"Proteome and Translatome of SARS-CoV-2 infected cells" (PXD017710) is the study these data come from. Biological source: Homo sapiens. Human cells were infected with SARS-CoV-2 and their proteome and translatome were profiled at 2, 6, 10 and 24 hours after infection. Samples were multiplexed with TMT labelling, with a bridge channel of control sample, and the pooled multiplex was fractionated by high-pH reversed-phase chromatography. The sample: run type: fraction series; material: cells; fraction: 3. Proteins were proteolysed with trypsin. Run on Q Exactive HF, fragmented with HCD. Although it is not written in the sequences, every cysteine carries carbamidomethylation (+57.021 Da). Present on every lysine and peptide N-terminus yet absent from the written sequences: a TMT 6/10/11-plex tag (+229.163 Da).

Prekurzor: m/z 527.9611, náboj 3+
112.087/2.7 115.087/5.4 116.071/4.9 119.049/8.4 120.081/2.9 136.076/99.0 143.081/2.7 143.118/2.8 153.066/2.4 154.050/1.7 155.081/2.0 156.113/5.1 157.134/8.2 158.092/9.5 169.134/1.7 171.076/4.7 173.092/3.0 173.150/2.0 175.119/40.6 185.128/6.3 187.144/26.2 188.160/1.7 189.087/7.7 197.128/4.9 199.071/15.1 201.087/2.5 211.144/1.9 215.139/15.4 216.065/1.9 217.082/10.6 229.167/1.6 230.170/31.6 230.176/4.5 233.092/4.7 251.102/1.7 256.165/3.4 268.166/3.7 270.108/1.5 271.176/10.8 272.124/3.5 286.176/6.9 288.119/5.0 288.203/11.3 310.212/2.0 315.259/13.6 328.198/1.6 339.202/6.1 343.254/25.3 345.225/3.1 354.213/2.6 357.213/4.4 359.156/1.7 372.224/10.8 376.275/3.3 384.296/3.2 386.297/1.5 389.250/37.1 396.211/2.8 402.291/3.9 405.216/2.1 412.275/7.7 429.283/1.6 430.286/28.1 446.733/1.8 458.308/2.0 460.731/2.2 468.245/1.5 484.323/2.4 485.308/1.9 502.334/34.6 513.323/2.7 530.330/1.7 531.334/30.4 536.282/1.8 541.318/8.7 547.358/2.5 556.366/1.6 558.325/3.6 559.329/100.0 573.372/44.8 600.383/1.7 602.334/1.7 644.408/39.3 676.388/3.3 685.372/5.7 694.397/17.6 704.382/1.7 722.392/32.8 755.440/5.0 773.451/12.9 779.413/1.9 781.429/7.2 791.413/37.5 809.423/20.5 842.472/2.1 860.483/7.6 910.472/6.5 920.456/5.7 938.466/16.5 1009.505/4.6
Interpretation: ISEYSEAAITIR, 0.99
Mods: only the fixed ones | Formula: C67[13C]4H117N16[15N]O23 | Theoretical neutral mass: 1580.8613 Da | Bonds covered: 11 of 11 | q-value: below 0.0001 | Protein's organism: Homo sapiens | Measured neutral mass: 1580.861 Da | Residues whose order the peaks leave open: none
Explained peaks:
112.087	imm(R-17)
115.087	int AA-28
136.076	imm(Y)
143.081	int AA
157.134	int AI-28
158.092	y1-17
173.092	int EA-28
175.119	y1
185.128	int AI
187.144	int IT-28
189.087	int SE-28
197.128	int IT-18
199.071	int SE-18
201.087	int EA
215.139	int IT
217.082	int SE
230.170	intact tag
233.092	int YS-18
251.102	int YS
256.165	int AAI
268.166	int AIT-18
270.108	int SEA-18
271.176	y2-17
272.124	int EAA
286.176	int AIT
288.119	int SEA
288.203	y2
315.259	a1
343.254	b1
357.213	int AAIT
359.156	int SEAA
372.224	y3-17
389.250	y3
402.291	a2
412.275	b2-18
430.286	b2
484.323	y4-18
485.308	y4-17
502.334	y4
531.334	a3
541.318	b3-18
559.329	b3
573.372	y5
644.408	y6
694.397	a4
704.382	b4-18
722.392	b4
755.440	y7-18
773.451	y7
781.429	a5
791.413	b5-18
809.423	b5
842.472	y8-18
860.483	y8
910.472	a6
920.456	b6-18
938.466	b6
1009.505	b7